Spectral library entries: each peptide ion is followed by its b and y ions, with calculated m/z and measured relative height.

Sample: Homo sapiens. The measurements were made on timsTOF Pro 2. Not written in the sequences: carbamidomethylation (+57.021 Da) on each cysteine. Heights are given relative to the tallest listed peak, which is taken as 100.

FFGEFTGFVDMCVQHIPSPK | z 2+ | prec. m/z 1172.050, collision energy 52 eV
-----
1) 244.166 | 41 [y2]
2) 331.198 | 24 [y3]
3) 352.166 | 9 [b3]
4) 428.250 | 100 [y4]
5) 481.208 | 25 [b4]
6) 541.334 | 42 [y5]
7) 678.393 | 20 [y6]
8) 933.414 | 22 [b8]
9) 1032.483 | 33 [b9]
10) 1065.551 | 9 [y9]
11) 1196.591 | 20 [y10]
12) 1311.618 | 21 [y11]
13) 1410.687 | 45 [y12]
-----

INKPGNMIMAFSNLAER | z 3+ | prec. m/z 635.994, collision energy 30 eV
-----
1) 304.162 | 29 [y2]
2) 356.229 | 77 [b3]
3) 375.199 | 52 [y3]
4) 434.739 | 38 [b8++]
5) 453.282 | 25 [b4]
6) 488.283 | 24 [y4]
7) 519.755 | 66 [y9++]
8) 602.326 | 59 [y5]
9) 624.346 | 26 [b6]
10) 689.358 | 100 [y6]
11) 755.387 | 43 [b7]
12) 775.876 | 59 [y14++]
13) 836.426 | 13 [y7]
14) 839.924 | 45 [y15++]
15) 868.471 | 28 [b8]
16) 896.945 | 42 [y16++]
17) 907.463 | 81 [y8]
18) 999.511 | 12 [b9]
19) 1038.504 | 51 [y9]
20) 1070.549 | 41 [b10]
21) 1550.745 | 32 [y14]
-----

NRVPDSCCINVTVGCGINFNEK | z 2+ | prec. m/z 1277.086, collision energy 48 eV
-----
1) 537.267 | 100 [y4]
2) 1238.583 | 44 [y11]
3) 1315.588 | 62 [b11]
4) 1337.652 | 50 [y12]
5) 1416.636 | 31 [b12]
-----

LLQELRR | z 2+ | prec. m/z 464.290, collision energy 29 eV
-----
1) 331.220 | 36 [y2]
2) 444.304 | 16 [y3]
3) 484.277 | 38 [b4]
4) 573.347 | 33 [y4]
5) 701.405 | 75 [y5]
6) 753.462 | 53 [b6]
7) 814.489 | 100 [y6]
-----

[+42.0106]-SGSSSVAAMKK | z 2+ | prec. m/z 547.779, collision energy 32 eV
-----
1) 274.103 | 13 [b3]
2) 275.208 | 10 [y2]
3) 361.135 | 15 [b4]
4) 406.248 | 42 [y3]
5) 448.167 | 24 [b5]
6) 477.285 | 56 [y4]
7) 547.236 | 35 [b6]
8) 548.323 | 99 [y5]
9) 618.273 | 31 [b7]
10) 647.391 | 63 [y6]
11) 689.310 | 20 [b8]
12) 734.423 | 37 [y7]
13) 821.455 | 100 [y8]
14) 908.487 | 38 [y9]
15) 965.508 | 25 [y10]
-----

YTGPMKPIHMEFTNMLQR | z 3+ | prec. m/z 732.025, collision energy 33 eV
-----
1) 265.118 | 20 [b2]
2) 303.178 | 10 [y2]
3) 416.262 | 10 [y3]
4) 419.193 | 45 [b4]
5) 513.266 | 91 [b9++]
6) 547.302 | 21 [y4]
7) 578.786 | 100 [b10++]
8) 585.276 | 22 [y9++]
9) 643.307 | 55 [b11++]
10) 653.805 | 59 [y10++]
11) 661.345 | 27 [y5]
12) 678.328 | 55 [b6]
13) 716.841 | 27 [b12++]
14) 758.874 | 31 [y12++]
15) 762.393 | 41 [y6]
16) 767.365 | 81 [b13++]
17) 822.921 | 33 [y13++]
18) 824.387 | 18 [b14++]
19) 888.441 | 46 [y14++]
20) 888.465 | 40 [b8]
21) 889.907 | 8 [b15++]
22) 909.461 | 50 [y7]
23) 936.968 | 49 [y15++]
24) 965.478 | 45 [y16++]
25) 1016.002 | 44 [y17++]
26) 1025.524 | 8 [b9]
27) 1038.504 | 70 [y8]
28) 1169.544 | 41 [y9]
29) 1285.607 | 35 [b11]
30) 1306.603 | 34 [y10]
31) 1516.740 | 46 [y12]
-----

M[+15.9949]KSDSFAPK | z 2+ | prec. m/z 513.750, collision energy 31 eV
-----
1) 244.166 | 100 [y2]
2) 315.203 | 21 [y3]
3) 549.303 | 7 [y5]
4) 565.229 | 47 [b5]
5) 664.330 | 27 [y6]
6) 751.362 | 25 [y7]
7) 783.334 | 21 [b7]
-----

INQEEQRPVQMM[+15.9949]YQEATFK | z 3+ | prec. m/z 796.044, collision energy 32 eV
-----
1) 356.193 | 29 [b3]
2) 395.229 | 12 [y3]
3) 466.266 | 40 [y4]
4) 614.278 | 59 [b5]
5) 677.333 | 27 [b11++]
6) 723.367 | 29 [y6]
7) 822.897 | 100 [y13++]
8) 886.430 | 33 [y7]
9) 951.448 | 33 [y15++]
10) 1015.969 | 32 [y16++]
11) 1079.998 | 29 [y17++]
12) 1094.559 | 37 [b9]
13) 1137.020 | 27 [y18++]
14) 1292.565 | 35 [y10]
15) 1353.658 | 40 [b11]
-----

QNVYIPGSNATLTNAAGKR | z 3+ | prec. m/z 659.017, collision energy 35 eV
-----
1) 243.109 | 33 [b2]
2) 342.177 | 36 [b3]
3) 360.235 | 25 [y3]
4) 431.272 | 50 [y4]
5) 466.270 | 50 [y9++]
6) 501.788 | 10 [y10++]
7) 502.310 | 28 [y5]
8) 505.241 | 9 [b4]
9) 616.353 | 43 [y6]
10) 618.325 | 48 [b5]
11) 630.836 | 26 [y13++]
12) 679.363 | 100 [y14++]
13) 717.400 | 77 [y7]
14) 735.905 | 33 [y15++]
15) 830.484 | 25 [y8]
16) 931.532 | 21 [y9]
17) 1002.569 | 9 [y10]
18) 1116.612 | 19 [y11]
19) 1203.644 | 43 [y12]
20) 1260.666 | 33 [y13]
21) 1357.718 | 29 [y14]
-----

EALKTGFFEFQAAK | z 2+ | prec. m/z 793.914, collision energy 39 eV
-----
1) 289.187 | 59 [y3]
2) 417.246 | 88 [y4]
3) 442.266 | 55 [b4]
4) 543.314 | 73 [b5]
5) 564.314 | 100 [y5]
6) 600.335 | 48 [b6]
7) 693.357 | 17 [y6]
8) 840.425 | 75 [y7]
9) 987.493 | 72 [y8]
10) 1023.515 | 56 [b9]
11) 1044.515 | 98 [y9]
12) 1145.563 | 52 [y10]
13) 1170.583 | 66 [b10]
14) 1273.658 | 33 [y11]
15) 1298.642 | 91 [b11]
16) 1369.679 | 16 [b12]
17) 1386.742 | 33 [y12]
18) 1440.716 | 16 [b13]
-----